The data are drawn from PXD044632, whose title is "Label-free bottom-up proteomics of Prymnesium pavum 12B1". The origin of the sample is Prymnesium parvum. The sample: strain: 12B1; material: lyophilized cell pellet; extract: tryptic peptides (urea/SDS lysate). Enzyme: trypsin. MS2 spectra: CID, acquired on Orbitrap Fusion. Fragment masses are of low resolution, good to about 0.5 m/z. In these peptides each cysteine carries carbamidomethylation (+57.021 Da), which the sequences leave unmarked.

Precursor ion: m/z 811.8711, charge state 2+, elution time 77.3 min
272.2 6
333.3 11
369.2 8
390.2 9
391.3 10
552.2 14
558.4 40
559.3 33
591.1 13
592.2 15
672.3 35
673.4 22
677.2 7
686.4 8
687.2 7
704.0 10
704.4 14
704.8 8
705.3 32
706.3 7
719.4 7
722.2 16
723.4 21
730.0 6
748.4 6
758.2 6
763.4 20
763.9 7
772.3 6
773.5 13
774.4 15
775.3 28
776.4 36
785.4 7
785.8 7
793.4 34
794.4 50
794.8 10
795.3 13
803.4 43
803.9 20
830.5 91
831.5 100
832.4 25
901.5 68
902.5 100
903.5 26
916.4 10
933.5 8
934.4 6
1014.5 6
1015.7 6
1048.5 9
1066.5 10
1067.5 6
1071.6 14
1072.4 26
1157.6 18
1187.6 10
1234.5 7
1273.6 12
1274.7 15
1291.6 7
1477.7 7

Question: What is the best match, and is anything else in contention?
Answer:
- EGYSDGLAGTNPAGWK - confident, 99%

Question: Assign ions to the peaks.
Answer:
333.3,y2
390.2,y3
552.2,b5
558.4,y5
591.1,b6-H2O
672.3,y6
704.4,b7-H2O
773.5,y7
775.3,b8-H2O
793.4,b8
803.9,precursor-NH3 2+
830.5,y8
901.5,y9
933.5,b10-H2O
1014.5,y10
1048.5,b11-NH3
1071.6,y11
1273.6,y13 or b14-NH3